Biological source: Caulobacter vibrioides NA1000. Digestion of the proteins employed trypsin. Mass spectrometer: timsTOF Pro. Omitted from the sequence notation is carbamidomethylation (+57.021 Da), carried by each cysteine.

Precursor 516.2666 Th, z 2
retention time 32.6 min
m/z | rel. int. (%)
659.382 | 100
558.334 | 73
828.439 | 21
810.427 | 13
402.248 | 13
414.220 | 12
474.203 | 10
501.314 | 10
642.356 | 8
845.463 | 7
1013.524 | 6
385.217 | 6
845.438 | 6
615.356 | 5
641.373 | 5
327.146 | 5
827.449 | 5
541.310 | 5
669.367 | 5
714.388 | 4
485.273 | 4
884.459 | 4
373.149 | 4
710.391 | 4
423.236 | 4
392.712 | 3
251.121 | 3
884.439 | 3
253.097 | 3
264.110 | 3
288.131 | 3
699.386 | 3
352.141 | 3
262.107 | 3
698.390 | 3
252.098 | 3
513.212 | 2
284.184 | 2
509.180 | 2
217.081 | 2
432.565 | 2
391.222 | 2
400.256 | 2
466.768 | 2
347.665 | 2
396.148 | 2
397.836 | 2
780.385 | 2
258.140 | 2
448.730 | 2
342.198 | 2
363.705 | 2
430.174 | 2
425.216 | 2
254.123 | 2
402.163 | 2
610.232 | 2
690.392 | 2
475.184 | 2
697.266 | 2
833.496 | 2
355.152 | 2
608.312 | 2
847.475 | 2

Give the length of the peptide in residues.
It contains 9 residues.

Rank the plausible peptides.
DAWTGVINR
Probability: 99%

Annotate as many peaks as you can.
659.382 -> y6; 558.334 -> y5; 828.439 -> y7-NH3; 402.248 -> y3; 474.203 -> b4; 501.314 -> y4; 642.356 -> y6-NH3; 845.463 -> y7; 385.217 -> y3-NH3; 641.373 -> y6-H2O; 827.449 -> y7-H2O; 541.310 -> y5-NH3; 373.149 -> b3; 423.236 -> y7²⁺; 513.212 -> b5-H2O

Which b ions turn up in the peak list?
b3 and b4.

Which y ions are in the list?
y3, y4, y5, y6 and y7.

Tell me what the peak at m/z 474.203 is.
The peak at m/z 474.203 is assigned to b4, which represents the first 4 residues (DAWT), charge 1+.

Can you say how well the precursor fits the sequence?
The calculated m/z is 516.2671, so the error is -0.9 ppm.